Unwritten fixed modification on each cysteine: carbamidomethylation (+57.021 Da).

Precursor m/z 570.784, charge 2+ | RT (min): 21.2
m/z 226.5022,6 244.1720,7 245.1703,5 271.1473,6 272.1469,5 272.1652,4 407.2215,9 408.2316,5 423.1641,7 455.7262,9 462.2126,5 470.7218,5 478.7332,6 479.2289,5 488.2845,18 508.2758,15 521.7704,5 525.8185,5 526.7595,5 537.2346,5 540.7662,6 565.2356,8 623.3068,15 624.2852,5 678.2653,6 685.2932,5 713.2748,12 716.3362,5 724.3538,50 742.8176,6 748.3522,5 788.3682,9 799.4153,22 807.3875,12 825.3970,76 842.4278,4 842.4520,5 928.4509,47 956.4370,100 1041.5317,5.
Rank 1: AIMTTDTYPK [near certain, 99%]
PTMs: none; Elemental formula: C50H81N11O17S; Intensity explained: 53%; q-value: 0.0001; From protein: Arginine biosynthesis bifunctional protein ArgJ (argJ, Q57AV8); Position in protein: 155-164; Protein's organism: Brucella abortus
Ion assignments:
ion	m/z
y3	407.2215
y4	508.2758
y5	623.3068
y6	724.3538
y7	825.3970
y8	956.4370
y7-18	807.3875
y9-17^2	526.7595
b7-18	716.3362

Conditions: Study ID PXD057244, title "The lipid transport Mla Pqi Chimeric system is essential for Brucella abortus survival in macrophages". The sample under study is from Brucella abortus. Experimental condition: material: cell lysate; extract: Strep-tag affinity pull-down of MpcA (MagStrep XT beads). The peptides result from digestion with trypsin. Spectra were acquired on timsTOF Pro.